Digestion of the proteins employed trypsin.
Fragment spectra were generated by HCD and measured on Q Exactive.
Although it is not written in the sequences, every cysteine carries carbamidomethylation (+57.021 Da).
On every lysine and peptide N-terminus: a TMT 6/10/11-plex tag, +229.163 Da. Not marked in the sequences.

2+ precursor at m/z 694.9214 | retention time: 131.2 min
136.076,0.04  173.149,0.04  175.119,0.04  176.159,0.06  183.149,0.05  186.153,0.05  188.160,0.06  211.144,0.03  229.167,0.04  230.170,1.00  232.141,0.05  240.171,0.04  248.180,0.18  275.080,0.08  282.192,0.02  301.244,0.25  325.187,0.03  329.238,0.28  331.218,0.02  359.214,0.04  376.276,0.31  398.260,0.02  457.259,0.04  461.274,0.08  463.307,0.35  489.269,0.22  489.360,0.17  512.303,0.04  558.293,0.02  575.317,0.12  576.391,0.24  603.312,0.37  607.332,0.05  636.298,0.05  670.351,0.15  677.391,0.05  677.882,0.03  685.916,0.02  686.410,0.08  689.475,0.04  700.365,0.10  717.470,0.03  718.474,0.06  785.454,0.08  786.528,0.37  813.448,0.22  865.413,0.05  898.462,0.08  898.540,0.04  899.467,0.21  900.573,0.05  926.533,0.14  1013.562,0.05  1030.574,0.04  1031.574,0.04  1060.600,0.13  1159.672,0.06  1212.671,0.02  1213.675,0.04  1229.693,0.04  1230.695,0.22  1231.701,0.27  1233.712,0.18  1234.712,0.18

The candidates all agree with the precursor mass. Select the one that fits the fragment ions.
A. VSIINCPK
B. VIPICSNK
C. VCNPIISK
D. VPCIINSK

Select C (VCNPIISK).

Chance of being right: 99%
Marked peaks: intact tag (230.170), b3 (603.312), y5 (786.528), y2 (463.307), y1 (376.276), b1 (329.238), a1 (301.244), y3 (576.391), b2 (489.269), b5 (813.448), b6 (926.533), y7 (1060.600), a3 (575.317), b4 (700.365), a2 (461.274), CN internal (275.080), a5 (785.454), precursor-NH3^2 (686.410), y6 (900.573), b7 (1013.562), PI-CO internal (183.149), y4 (689.475), a6 (898.540), NPI internal (325.187), PI internal (211.144), precursor-H2O^2 (685.916)